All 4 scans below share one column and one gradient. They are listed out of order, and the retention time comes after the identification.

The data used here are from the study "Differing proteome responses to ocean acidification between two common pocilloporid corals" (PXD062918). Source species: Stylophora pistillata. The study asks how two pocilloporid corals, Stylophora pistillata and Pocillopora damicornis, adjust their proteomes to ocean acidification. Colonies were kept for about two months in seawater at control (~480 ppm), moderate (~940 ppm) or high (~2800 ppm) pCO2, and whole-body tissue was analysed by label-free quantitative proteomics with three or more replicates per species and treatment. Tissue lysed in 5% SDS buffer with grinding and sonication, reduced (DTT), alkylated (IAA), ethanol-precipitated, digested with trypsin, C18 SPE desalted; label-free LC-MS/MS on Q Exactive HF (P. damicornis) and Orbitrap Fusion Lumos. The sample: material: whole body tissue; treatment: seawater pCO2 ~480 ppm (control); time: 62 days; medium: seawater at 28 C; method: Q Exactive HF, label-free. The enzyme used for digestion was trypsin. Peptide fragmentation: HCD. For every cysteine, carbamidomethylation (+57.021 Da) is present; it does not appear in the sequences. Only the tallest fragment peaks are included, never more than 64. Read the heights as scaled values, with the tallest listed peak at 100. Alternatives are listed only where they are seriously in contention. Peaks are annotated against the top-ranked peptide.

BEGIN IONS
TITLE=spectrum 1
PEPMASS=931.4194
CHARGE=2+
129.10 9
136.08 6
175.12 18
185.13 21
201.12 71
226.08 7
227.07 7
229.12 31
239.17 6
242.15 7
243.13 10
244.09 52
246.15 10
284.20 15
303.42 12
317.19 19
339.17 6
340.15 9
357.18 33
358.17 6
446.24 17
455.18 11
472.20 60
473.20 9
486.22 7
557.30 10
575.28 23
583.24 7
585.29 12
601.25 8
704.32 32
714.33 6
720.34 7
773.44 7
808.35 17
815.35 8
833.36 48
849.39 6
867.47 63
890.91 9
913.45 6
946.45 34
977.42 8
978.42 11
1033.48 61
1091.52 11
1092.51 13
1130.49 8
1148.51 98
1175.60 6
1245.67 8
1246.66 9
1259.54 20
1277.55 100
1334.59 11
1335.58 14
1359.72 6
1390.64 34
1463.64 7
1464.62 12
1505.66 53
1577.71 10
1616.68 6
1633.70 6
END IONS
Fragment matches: 175.12 -> y1 | 317.19 -> y3 | 446.24 -> y4 | 575.28 -> y5 | 704.32 -> y6 | 833.36 -> y7 | 946.45 -> y8 | 1033.48 -> y9 | 1148.51 -> y10 | 1277.55 -> y11 | 1390.64 -> y12 | 1505.66 -> y13 | 229.12 -> b2 | 357.18 -> b3 | 472.20 -> b4 | 585.29 -> b5 | 714.33 -> b6 | 1616.68 -> b14 | 815.35 -> y7-H2O | 1130.49 -> y10-H2O | 1259.54 -> y11-H2O | 808.35 -> y14-H2O 2+ | 339.17 -> b3-H2O | 340.15 -> b3-NH3 | 455.18 -> b4-NH3 | 201.12 -> a2 | 557.30 -> a5 | 242.15 -> int(IQ) | 243.13 -> int(LE) | 244.09 -> int(QD) | 486.22 -> int(QDLE)
Leading candidate: DIQDLEDSLEEEEAAR
P(correct): 0.99
RT (min): 59.0

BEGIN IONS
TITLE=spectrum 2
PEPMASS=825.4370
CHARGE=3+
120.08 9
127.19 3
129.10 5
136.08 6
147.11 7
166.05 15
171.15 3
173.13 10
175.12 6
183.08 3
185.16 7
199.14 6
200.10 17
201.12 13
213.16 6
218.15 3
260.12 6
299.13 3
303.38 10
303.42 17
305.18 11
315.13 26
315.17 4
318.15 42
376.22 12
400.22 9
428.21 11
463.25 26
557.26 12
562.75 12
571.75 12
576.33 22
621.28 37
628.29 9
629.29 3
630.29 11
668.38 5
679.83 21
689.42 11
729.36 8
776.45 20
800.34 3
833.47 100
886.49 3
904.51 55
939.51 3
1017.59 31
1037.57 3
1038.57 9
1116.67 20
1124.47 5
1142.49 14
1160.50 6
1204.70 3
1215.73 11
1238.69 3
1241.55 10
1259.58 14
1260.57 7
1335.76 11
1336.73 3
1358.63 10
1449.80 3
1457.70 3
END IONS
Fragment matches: 147.11 -> y1 | 218.15 -> y2 | 305.18 -> y3 | 376.22 -> y4 | 463.25 -> y5 | 576.33 -> y6 | 689.42 -> y7 | 776.45 -> y8 | 833.47 -> y9 | 904.51 -> y10 | 1017.59 -> y11 | 1116.67 -> y12 | 1215.73 -> y13 | 200.10 -> b2 | 315.13 -> b3 | 428.21 -> b4 | 557.26 -> b5 | 628.29 -> b6 | 800.34 -> b8 | 1160.50 -> b12 | 1259.58 -> b13 | 1358.63 -> b14 | 1457.70 -> b15 | 129.10 -> y1-H2O | 201.12 -> y2-NH3 | 886.49 -> y10-H2O | 183.08 -> b2-NH3 | 1142.49 -> b12-H2O | 1241.55 -> b13-H2O | 400.22 -> a4 | 171.15 -> int(VV-CO) | 185.16 -> int(VI-CO) | 199.14 -> int(VV) | 213.16 -> int(VI) | 260.12 -> int(GTT)
Leading candidate: AQDIEAGDGTTTVVVIAGSLLSASAK
P(correct): 0.99
RT (min): 77.4

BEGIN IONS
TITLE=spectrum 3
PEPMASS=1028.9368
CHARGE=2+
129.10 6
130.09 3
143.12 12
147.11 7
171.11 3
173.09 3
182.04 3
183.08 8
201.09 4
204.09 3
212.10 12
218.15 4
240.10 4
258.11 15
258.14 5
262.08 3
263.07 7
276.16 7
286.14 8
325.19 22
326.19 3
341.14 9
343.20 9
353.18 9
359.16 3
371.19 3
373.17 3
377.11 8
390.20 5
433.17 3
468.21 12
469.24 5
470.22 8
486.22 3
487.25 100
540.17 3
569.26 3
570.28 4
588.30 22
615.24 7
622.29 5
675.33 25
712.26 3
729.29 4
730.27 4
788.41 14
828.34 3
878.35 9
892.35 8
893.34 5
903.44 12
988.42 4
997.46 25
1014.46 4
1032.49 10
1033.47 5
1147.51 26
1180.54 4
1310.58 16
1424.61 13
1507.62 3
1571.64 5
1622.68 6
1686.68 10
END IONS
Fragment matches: 147.11 -> y1 | 276.16 -> y2 | 390.20 -> y3 | 487.25 -> y4 | 588.30 -> y5 | 675.33 -> y6 | 788.41 -> y7 | 903.44 -> y8 | 1032.49 -> y9 | 1147.51 -> y10 | 1310.58 -> y11 | 1424.61 -> y12 | 1571.64 -> y13 | 1686.68 -> y14 | 201.09 -> b2 | 258.11 -> b3 | 371.19 -> b4 | 486.22 -> b5 | 129.10 -> y1-H2O | 130.09 -> y1-NH3 | 258.14 -> y2-H2O | 373.17 -> y3-NH3 | 469.24 -> y4-H2O | 470.22 -> y4-NH3 | 570.28 -> y5-H2O | 1014.46 -> y9-H2O | 1622.68 -> y14-CH4SO | 183.08 -> b2-H2O | 240.10 -> b3-H2O | 353.18 -> b4-H2O | 468.21 -> b5-H2O | 569.26 -> b6-CH4SO | 615.24 -> b6-H2O | 729.29 -> b7-H2O | 730.27 -> b7-NH3 | 892.35 -> b8-H2O | 893.34 -> b8-NH3 | 173.09 -> a2 | 343.20 -> a4 | 143.12 -> int(GI-CO) | 171.11 -> int(GI) | 212.10 -> int(PN) | 262.08 -> int(M[+15.9949]N) | 263.07 -> int(DM[+15.9949]) | 286.14 -> int(GID) | 341.14 -> int(PNE) | 377.11 -> int(DM[+15.9949]N) | 433.17 -> int(GIDM[+15.9949]) | 540.17 -> int(DM[+15.9949]NY)
Leading candidate: EAGIDM[+15.9949]NYDEDLSTPNEK
P(correct): 0.99
RT (min): 38.9

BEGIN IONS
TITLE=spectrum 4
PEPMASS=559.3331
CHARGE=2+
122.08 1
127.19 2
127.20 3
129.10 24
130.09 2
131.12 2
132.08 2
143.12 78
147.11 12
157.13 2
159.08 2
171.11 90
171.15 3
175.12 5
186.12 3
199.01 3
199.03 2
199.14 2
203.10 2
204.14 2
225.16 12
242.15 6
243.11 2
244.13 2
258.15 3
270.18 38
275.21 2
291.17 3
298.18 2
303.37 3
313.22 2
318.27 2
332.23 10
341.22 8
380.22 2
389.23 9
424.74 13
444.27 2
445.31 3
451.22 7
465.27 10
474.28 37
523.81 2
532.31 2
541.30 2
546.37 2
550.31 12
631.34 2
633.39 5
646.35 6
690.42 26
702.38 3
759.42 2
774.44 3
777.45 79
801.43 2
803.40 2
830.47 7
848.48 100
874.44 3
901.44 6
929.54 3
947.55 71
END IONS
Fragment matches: 147.11 -> y1 | 275.21 -> y2 | 332.23 -> y3 | 445.31 -> y4 | 546.37 -> y5 | 633.39 -> y6 | 690.42 -> y7 | 777.45 -> y8 | 389.23 -> y8 2+ | 848.48 -> y9 | 424.74 -> y9 2+ | 947.55 -> y10 | 474.28 -> y10 2+ | 171.11 -> b2 | 270.18 -> b3 | 341.22 -> b4 | 129.10 -> y1-H2O | 130.09 -> y1-NH3 | 380.22 -> y8-H2O 2+ | 830.47 -> y9-H2O | 929.54 -> y10-H2O | 465.27 -> y10-H2O 2+ | 143.12 -> a2 | 313.22 -> a4 | 159.08 -> int(AS) | 171.15 -> int(VV-CO) | 186.12 -> int(GK) | 199.14 -> int(VV) | 258.15 -> int(VAS)
Leading candidate: AVVASGSTLGKK
P(correct): 0.99
RT (min): 5.6